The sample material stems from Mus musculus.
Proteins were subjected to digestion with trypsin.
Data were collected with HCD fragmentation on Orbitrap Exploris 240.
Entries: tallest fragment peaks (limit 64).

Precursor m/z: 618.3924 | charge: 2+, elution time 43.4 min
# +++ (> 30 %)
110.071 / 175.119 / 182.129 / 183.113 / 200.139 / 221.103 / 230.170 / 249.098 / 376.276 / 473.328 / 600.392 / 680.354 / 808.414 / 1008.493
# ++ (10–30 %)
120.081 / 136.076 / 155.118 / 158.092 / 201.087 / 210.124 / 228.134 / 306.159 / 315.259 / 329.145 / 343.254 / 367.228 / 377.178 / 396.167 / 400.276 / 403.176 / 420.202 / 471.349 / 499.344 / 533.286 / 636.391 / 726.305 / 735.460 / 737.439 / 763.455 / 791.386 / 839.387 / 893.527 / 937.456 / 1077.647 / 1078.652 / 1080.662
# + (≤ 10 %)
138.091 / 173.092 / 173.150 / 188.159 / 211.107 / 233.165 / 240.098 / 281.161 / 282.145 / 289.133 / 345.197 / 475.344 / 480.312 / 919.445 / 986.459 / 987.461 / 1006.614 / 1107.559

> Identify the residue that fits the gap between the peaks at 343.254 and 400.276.
The gap comes to 57.022. The residue that fits is glycine (G), residue mass 57.021.

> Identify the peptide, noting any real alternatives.
- [TMT6plex]-LGVTYPK[TMT6plex]	confident

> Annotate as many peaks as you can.
y1 at 376.276, y2 at 473.328, y3 at 636.391, y4 at 737.439, y6 at 893.527, b1 at 343.254, b2 at 400.276, b3 at 499.344, b4 at 600.392, b5 at 763.455, a1 at 315.259, a3 at 471.349, a5 at 735.460, immonium Y at 136.076, tag ion at 230.170

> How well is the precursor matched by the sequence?
The m/z calculates to 618.3918, so the error is +0.9 ppm.

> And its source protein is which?
E3 ubiquitin-protein ligase TRIM65 (Trim65, Q8BFW4), residues 400 to 406 (shared; other genes: 1).

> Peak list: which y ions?
y1, y2, y3, y4 and y6.

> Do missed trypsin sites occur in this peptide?
Zero.